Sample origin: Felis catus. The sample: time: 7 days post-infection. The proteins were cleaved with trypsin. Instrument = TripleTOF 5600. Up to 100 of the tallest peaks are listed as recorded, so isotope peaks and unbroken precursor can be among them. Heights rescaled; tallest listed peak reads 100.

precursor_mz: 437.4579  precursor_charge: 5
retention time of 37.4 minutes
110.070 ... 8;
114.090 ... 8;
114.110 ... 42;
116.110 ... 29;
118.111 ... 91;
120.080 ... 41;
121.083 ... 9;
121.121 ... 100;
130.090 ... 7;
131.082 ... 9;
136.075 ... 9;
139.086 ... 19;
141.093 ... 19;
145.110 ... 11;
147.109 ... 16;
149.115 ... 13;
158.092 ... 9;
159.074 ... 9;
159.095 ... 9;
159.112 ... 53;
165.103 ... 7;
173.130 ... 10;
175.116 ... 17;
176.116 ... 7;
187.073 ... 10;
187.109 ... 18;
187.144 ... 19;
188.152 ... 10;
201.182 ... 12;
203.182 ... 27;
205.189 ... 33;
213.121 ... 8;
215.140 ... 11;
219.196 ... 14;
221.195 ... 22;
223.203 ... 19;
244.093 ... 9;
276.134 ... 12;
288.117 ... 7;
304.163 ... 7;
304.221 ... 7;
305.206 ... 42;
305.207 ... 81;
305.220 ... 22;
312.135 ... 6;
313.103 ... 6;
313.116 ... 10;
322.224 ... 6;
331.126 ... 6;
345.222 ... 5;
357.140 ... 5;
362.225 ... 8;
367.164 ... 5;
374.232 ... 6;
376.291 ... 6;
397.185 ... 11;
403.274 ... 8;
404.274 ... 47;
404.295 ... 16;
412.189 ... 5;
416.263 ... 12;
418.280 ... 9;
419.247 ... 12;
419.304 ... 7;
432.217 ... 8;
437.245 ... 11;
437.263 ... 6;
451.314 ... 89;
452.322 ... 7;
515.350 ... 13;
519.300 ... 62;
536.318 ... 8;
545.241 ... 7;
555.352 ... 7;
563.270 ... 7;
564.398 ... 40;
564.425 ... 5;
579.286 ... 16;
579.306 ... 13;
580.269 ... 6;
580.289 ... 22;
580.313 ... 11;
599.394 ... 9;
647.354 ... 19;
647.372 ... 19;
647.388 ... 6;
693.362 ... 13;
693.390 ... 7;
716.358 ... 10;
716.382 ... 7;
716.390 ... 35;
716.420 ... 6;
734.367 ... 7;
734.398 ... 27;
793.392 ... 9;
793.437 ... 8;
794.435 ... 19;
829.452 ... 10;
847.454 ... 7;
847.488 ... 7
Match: (itraq8)-VDQSILTGESVSVIK(itraq8) (confidence 0.99)
PTMs: an iTRAQ 8-plex tag on the N-terminus and an iTRAQ 8-plex tag on K15
Formula: C82[13C]14H167N23[15N]2O31
Mass error: -6.4 ppm
Cleavages seen: 7 of 14
Annotation: 114.11 -> reporter ion, 116.11 -> reporter ion, 118.11 -> reporter ion, 121.12 -> reporter ion, 288.12 -> int(TGE), 376.29 -> a1+, 404.27 -> b1+, 451.31 -> y1+, 519.30 -> b2+, 564.40 -> y2+, 647.37 -> b3+, 716.39 -> b4-H2O+, 734.40 -> b4+, 829.45 -> b5-H2O+, 847.49 -> b5+